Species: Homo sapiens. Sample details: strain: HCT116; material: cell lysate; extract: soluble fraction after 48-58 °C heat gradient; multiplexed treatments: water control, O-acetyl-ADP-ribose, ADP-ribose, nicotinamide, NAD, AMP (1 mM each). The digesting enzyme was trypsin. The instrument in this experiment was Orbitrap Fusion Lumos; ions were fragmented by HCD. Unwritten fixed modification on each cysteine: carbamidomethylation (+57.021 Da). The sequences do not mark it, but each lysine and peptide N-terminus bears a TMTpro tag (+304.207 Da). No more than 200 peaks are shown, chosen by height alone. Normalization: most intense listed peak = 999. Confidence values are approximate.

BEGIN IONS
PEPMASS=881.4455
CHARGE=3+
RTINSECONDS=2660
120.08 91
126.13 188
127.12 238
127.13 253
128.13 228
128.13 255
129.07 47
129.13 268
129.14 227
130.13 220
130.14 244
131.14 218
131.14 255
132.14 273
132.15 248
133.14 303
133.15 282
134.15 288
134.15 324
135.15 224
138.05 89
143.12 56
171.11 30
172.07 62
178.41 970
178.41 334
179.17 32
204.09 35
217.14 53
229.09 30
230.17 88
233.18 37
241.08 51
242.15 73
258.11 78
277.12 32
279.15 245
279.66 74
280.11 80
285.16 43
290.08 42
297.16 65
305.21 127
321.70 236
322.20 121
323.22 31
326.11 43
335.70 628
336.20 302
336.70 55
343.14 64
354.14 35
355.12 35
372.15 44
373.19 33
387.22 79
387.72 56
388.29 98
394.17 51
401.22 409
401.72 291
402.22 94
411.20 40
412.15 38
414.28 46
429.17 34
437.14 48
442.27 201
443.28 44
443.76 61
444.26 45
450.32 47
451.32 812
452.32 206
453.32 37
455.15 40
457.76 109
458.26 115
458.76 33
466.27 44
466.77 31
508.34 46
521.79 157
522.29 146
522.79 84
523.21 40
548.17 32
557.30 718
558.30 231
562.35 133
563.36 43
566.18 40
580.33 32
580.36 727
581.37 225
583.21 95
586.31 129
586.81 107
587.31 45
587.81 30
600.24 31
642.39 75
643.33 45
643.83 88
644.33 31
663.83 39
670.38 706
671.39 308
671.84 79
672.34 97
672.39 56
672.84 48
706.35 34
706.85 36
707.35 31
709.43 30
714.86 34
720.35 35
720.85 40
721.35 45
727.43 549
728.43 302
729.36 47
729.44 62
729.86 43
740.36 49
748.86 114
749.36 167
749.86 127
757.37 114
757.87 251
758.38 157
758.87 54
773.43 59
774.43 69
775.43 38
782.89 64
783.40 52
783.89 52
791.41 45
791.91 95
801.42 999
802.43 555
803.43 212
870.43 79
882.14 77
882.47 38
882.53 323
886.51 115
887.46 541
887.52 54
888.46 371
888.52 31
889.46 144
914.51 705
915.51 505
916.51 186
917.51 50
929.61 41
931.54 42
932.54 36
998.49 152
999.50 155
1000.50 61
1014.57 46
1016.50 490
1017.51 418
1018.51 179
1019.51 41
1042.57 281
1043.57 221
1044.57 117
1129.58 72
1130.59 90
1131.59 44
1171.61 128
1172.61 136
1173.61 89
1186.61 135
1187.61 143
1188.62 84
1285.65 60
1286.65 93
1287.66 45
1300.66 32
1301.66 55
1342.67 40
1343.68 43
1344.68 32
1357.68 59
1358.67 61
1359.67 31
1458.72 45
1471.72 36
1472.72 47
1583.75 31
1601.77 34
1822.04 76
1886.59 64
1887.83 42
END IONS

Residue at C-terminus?
Lysine (K)

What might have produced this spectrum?
HDIMIQENGNGLECFEK
Certainty: 0.99

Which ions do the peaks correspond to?
451.32 y1, 580.36 y2, 727.43 y3, 887.46 y4, 1016.50 y5, 1129.58 y6, 1186.61 y7, 1300.66 y8, 1357.68 y9, 1471.72 y10, 442.27 b1, 557.30 b2, 279.15 b2++, 670.38 b3, 335.70 b3++, 801.42 b4, 401.22 b4++, 914.51 b5, 457.76 b5++, 1042.57 b6, 521.79 b6++, 1171.61 b7, 586.31 b7++, 1285.65 b8, 643.33 b8++, 1342.67 b9, 671.84 b9++, 757.37 b11++, 562.35 y2-H2O, 870.43 y4-NH3, 998.49 y5-H2O, 720.35 b10-NH3++, 748.86 b11-NH3++, 414.28 a1, 642.39 a3, 773.43 a4, 886.51 a5, 1014.57 a6, 143.12 int. GL-CO, 171.11 int. GL, 172.07 int. NG, 229.09 int. GNG, 242.15 int. IQ, 258.11 int. QE, 277.12 int. FE, 285.16 int. NGL, 290.08 int. EC, 343.14 int. NGNG, 354.14 int. QEN-H2O, 372.15 int. QEN, 373.19 int. MIQ, 429.17 int. QENG, 120.08 F immonium, 305.21 tag ion, 126.13 reporter, 127.12 reporter, 127.13 reporter, 128.13 reporter, 128.13 reporter, 129.13 reporter, 129.14 reporter, 130.13 reporter, 130.14 reporter, 131.14 reporter, 131.14 reporter, 132.14 reporter, 132.15 reporter, 133.14 reporter, 133.15 reporter, 134.15 reporter, 134.15 reporter, 135.15 reporter, 279.66 b2++ 13C, 336.20 b3++ 13C, 336.70 b3++ 13C2, 401.72 b4++ 13C, 402.22 b4++ 13C2, 443.28 b1 13C, 452.32 y1 13C, 453.32 y1 13C2, 458.26 b5++ 13C, 458.76 b5++ 13C2, 522.29 b6++ 13C, 522.79 b6++ 13C2, 558.30 b2 13C, 563.36 y2-H2O 13C, 581.37 y2 13C, 586.81 b7++ 13C, 587.31 b7++ 13C2, 587.81 b7++ 13C3, 671.39 b3 13C, 672.34 b9++ 13C, 672.39 b3 13C2, 672.84 b9++ 13C2, 720.85 b10-NH3++ 13C, 721.35 b10-NH3++ 13C2, 728.43 y3 13C, 729.44 y3 13C2, 749.36 b11-NH3++ 13C, 749.86 b11-NH3++ 13C2, 802.43 b4 13C, 803.43 b4 13C2, 887.52 a5 13C, 888.46 y4 13C, 888.52 a5 13C2, 889.46 y4 13C2, 915.51 b5 13C, 916.51 b5 13C2, 917.51 b5 13C3, 999.50 y5-H2O 13C, 1000.50 y5-H2O 13C2, 1017.51 y5 13C, 1018.51 y5 13C2, 1019.51 y5 13C3, 1043.57 b6 13C, 1044.57 b6 13C2, 1130.59 y6 13C, 1131.59 y6 13C2, 1172.61 b7 13C, 1173.61 b7 13C2, 1187.61 y7 13C, 1188.62 y7 13C2, 1286.65 b8 13C, 1287.66 b8 13C2, 1343.68 b9 13C, 1344.68 b9 13C2, 1358.67 y9 13C, 1359.67 y9 13C2, 1472.72 y10 13C

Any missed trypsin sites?
Missed cleavages: none.

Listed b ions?
b1, b2, b3, b4, b5, b6, b7, b8, b9 and b11.

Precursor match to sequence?
Taking 881.4448 as the calculated m/z, the error equals +0.8 ppm.

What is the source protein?
Amidophosphoribosyltransferase (PPAT, Q06203), residues 483 to 499.